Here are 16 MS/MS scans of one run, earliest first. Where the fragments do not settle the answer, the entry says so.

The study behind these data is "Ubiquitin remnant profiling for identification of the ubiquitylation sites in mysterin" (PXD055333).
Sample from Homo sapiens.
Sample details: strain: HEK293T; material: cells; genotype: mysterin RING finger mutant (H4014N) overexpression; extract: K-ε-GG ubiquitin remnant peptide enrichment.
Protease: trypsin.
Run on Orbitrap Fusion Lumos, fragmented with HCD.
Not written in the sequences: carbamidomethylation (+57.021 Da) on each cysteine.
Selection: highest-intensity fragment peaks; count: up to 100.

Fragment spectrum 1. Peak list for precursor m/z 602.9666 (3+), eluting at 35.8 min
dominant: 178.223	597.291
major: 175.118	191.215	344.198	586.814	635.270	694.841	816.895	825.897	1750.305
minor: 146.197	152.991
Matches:
1) RFDSEK(+114.04)AGDREVQR: good
Chemical formula: C73H119N27O27 | Theoretical neutral mass: 1805.8769 Da | Share of listed intensity explained: 64% | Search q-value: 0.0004 | Precursor neutral mass: 1805.878 Da
Fragment assignments:
ion	m/z
y1	175.118
y5++	344.198
y9++	586.814
precursor-NH3+++	597.291
b5	635.270
y11++	694.841
b13++	816.895
y13++	825.897

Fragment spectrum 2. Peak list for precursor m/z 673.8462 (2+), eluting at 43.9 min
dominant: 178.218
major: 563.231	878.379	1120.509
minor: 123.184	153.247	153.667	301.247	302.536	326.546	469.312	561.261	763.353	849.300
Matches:
1) LLK(+114.04)DSLGGNCR: good
Chemical formula: C54H95N19O19S | Theoretical neutral mass: 1345.6772 Da | Share of listed intensity explained: 36% | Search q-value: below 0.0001 | Precursor neutral mass: 1345.678 Da
Fragment assignments:
ion	m/z
b3	469.312
y5	563.231
y7	763.353
y8	878.379
y9	1120.509

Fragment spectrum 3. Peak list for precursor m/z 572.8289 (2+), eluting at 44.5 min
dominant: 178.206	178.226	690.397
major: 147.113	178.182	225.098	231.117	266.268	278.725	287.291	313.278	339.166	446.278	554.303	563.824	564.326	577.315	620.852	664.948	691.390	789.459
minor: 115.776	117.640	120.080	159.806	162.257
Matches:
1) QNLVIMGK(+114.04)K: firm
Chemical formula: C49H89N15O14S | Theoretical neutral mass: 1143.6434 Da | Share of listed intensity explained: 47% | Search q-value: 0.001 | Precursor neutral mass: 1143.643 Da
Fragment assignments:
ion	m/z
y1	147.113
b2-H2O	225.098
b3-NH3	339.166
y3	446.278
precursor-H2O++	563.824
precursor-NH3++	564.326
y4	577.315
y5	690.397
y6	789.459

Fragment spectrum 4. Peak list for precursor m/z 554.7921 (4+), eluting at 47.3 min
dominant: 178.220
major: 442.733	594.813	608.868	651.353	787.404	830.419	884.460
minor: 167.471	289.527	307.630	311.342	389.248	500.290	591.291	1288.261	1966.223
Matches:
1) QNTTLGATQLSERPACVK(+114.04)K: tentative
2) QNTTLGATQLSERPACVKK(+114.04): speculative
Precursor neutral mass: 2215.139 Da
Fragment assignments for the leading candidate:
ion	m/z
y2	389.248
y9++	594.813
y10++	651.353
b8	787.404

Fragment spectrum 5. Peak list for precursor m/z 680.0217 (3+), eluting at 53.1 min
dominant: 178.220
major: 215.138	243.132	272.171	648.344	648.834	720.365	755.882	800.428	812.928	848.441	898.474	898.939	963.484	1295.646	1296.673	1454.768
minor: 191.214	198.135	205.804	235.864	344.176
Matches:
1) IETALAGSPCLGHNK(+114.04)LSR: good
Chemical formula: C85H144N28O28S | Theoretical neutral mass: 2037.0426 Da | Share of listed intensity explained: 39% | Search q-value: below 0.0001 | Precursor neutral mass: 2037.043 Da
Fragment assignments:
ion	m/z
a2	215.138
b2	243.132
b3	344.176
y10++	648.344
y12++	720.365
y13++	755.882
y16++	898.474
y10	1295.646

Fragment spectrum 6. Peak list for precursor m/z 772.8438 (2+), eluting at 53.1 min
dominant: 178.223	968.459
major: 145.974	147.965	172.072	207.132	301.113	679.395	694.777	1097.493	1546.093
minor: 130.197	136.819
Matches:
1) GNEFEDYCLK(+114.04)R: good
Chemical formula: C65H97N19O23S | Theoretical neutral mass: 1543.6725 Da | Share of listed intensity explained: 37% | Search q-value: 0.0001 | Precursor neutral mass: 1543.673 Da
Fragment assignments:
ion	m/z
b2	172.072
b3	301.113
y6	968.459
y7	1097.493

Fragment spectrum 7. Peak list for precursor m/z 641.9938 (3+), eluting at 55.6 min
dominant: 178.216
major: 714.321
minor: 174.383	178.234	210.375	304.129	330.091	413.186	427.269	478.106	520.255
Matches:
1) ALK(+114.04)MIVDPVEPHGEM(+15.99)K: tentative
Precursor neutral mass: 1922.960 Da
Fragment assignments:
ion	m/z
y7-H2O++	413.186
b3	427.269
y9++	520.255
y6	714.321

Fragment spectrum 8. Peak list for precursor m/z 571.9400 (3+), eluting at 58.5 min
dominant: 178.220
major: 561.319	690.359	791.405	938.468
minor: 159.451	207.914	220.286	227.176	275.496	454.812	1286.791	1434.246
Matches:
1) GK(+114.04)GSTCAFTECILR: good
Chemical formula: C70H116N22O24S2 | Theoretical neutral mass: 1712.7974 Da | Share of listed intensity explained: 39% | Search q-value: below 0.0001 | Precursor neutral mass: 1712.798 Da
Fragment assignments:
ion	m/z
y4	561.319
y5	690.359
y6	791.405
y7	938.468

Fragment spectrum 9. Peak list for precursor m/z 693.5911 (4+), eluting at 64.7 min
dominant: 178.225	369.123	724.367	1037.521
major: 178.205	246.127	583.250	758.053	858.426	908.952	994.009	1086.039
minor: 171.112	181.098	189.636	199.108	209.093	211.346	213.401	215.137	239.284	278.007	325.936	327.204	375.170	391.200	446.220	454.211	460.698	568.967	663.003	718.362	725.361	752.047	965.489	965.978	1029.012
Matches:
1) EPCITPSGITYDRK(+114.04)DIEEHLQR: good
Chemical formula: C117H187N35O41S | Theoretical neutral mass: 2770.3344 Da | Share of listed intensity explained: 64% | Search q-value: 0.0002 | Precursor neutral mass: 2770.335 Da
Fragment assignments:
ion	m/z
int. GI	171.112
a2	199.108
b2-H2O	209.093
int. IT	215.137
b3-H2O	369.123
int. CIT	375.170
b5-H2O	583.250
y15+++	663.003
y17+++	724.367
y18+++	758.053
y12++	858.426
y13++	908.952
y14++	965.489
y15++	994.009
y16-NH3++	1029.012
y16++	1037.521
y17++	1086.039

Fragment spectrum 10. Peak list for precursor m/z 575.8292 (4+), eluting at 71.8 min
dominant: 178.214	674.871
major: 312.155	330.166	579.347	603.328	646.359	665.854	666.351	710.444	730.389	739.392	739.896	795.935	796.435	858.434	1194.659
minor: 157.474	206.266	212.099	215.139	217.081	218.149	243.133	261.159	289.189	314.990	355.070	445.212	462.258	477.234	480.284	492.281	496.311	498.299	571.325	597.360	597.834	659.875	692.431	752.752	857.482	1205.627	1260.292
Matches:
1) TPLVSVLLEGPPHSGK(+114.04)TALAAK: good
Chemical formula: C103H174N28O31 | Theoretical neutral mass: 2299.2900 Da | Share of listed intensity explained: 52% | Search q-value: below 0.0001 | Precursor neutral mass: 2299.288 Da
Fragment assignments:
ion	m/z
int. LE-CO	215.139
y2	218.149
int. LE	243.133
y3	289.189
b5-H2O	480.284
int. PLVSV	496.311
b5	498.299
precursor-H2O++++	571.325
b6-H2O	579.347
b6	597.360
y11++	597.834
y12++	646.359
y13-NH3++	666.351
y13++	674.871
b7-H2O	692.431
b7	710.444
y14-H2O++	730.389
y14++	739.392
y14++ isotope	739.896
y15++	795.935
y15++ isotope	796.435
y11	1194.659

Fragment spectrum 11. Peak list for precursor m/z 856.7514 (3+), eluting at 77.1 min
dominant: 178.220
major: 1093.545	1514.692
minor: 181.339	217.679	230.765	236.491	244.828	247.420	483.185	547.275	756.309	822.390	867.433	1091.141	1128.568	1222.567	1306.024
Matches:
1) NAENAIEALKEYEPEMGK(+114.04)VYR: tentative
Precursor neutral mass: 2567.232 Da
Fragment assignments:
ion	m/z
b5-NH3	483.185
y8++	547.275
y8	1093.545
y9	1222.567
y11	1514.692

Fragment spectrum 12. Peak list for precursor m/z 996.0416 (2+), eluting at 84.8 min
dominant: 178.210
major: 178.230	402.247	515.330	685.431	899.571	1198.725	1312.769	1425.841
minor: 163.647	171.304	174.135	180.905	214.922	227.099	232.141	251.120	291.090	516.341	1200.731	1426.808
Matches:
1) FMGTELNGK(+114.04)TLGILGLGR: good
Chemical formula: C87H147N25O26S | Theoretical neutral mass: 1990.0670 Da | Share of listed intensity explained: 45% | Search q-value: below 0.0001 | Precursor neutral mass: 1990.069 Da
Fragment assignments:
ion	m/z
y2	232.141
a2	251.120
y4	402.247
y5	515.330
y7	685.431
y9	899.571
y11	1198.725
y12	1312.769
y13	1425.841

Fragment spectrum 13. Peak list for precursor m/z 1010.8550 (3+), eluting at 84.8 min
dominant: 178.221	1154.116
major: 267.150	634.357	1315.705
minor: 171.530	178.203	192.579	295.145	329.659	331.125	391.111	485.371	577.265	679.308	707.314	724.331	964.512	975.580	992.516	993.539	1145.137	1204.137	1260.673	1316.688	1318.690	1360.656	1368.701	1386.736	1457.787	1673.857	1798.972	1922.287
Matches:
1) FFTDNVPALVQGFHAAPQDVK(+114.04)PNYLK: good
Chemical formula: C141H208N36O39 | Theoretical neutral mass: 3029.5399 Da | Share of listed intensity explained: 49% | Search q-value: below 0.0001 | Precursor neutral mass: 3029.543 Da
Fragment assignments:
ion	m/z
a2	267.150
b2	295.145
int. TDN	331.125
y5	634.357
b6	724.331
y20++	1154.116
y22++	1260.673
y10	1315.705
y24++	1368.701
y11	1386.736
y12	1457.787

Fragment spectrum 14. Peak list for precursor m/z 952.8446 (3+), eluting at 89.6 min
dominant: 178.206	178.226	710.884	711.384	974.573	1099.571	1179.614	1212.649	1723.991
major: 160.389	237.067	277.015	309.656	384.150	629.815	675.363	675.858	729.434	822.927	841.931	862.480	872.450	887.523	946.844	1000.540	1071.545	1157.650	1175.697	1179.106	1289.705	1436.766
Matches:
1) SRVDLSNVLDLHAFDSLSGISLQK(+114.04)K: fair
2) SRVDLSNVLDLHAFDSLSGISLQKK(+114.04): speculative
Precursor neutral mass: 2855.512 Da
Fragment assignments for the leading candidate:
ion	m/z
b12++	675.363
b13++	710.884
b13++ isotope	711.384
y14++	822.927
b15++	841.931
y7	887.523
precursor-H2O+++	946.844
y8	974.573
b10	1099.571
y10-NH3	1157.650
b11	1212.649
y11	1289.705
y12	1436.766

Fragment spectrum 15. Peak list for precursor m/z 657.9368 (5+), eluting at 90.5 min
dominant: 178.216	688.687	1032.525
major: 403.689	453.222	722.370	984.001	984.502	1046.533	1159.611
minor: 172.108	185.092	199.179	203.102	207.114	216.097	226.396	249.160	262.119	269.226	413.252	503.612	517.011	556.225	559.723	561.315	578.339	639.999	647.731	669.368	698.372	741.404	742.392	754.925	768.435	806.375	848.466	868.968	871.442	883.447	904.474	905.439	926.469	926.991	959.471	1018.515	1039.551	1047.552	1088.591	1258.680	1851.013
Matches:
1) QAFAK(+114.04)VFNTTPDDLDLHVIYDVSHNIAK: good
Chemical formula: C148H225N39O46 | Theoretical neutral mass: 3284.6466 Da | Share of listed intensity explained: 51% | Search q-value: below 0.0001 | Precursor neutral mass: 3284.648 Da
Fragment assignments:
ion	m/z
a2	172.108
int. TT-H2O	185.092
int. TT	203.102
int. NT	216.097
int. FN	262.119
int. AK(+114.04)V	413.252
y13+++	503.612
int. PDDLD	556.225
y6	669.368
y18+++	688.687
y12++	698.372
y19+++	722.370
b6-H2O	741.404
b6-NH3	742.392
y13++	754.925
y7	768.435
y15++	868.968
y16++	926.469
y17++	984.001
y17++ isotope	984.502
y18++	1032.525
y9	1046.533
y10	1159.611
y11	1258.680

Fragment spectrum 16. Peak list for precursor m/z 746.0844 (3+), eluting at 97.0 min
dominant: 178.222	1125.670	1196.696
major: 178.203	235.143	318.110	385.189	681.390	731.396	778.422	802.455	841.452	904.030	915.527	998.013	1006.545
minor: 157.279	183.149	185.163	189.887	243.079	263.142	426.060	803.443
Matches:
1) EMGLPVGTAAIAPIIAAVK(+114.04)DGK: fair
2) EMGLPVGTAAIAPIIAAVKDGK(+114.04): speculative
Precursor neutral mass: 2235.231 Da
Fragment assignments for the leading candidate:
ion	m/z
b2-H2O	243.079
b3	318.110
y6	731.396
y7	802.455
y8	915.527
y10	1125.670
y11	1196.696